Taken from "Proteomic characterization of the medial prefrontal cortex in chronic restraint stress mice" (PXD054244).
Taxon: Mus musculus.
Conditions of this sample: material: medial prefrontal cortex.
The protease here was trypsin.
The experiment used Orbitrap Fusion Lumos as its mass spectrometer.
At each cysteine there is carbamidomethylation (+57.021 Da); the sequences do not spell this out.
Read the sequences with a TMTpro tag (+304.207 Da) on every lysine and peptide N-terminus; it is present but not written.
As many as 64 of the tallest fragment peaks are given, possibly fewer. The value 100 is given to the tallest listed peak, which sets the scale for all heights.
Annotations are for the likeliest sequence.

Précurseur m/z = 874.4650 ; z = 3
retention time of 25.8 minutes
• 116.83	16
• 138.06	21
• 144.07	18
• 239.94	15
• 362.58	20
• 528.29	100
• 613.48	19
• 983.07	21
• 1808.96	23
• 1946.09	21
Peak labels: y4 at 528.29, b12 at 1808.96
Top candidate: WYQEGLRTLDELREQPQR (60%)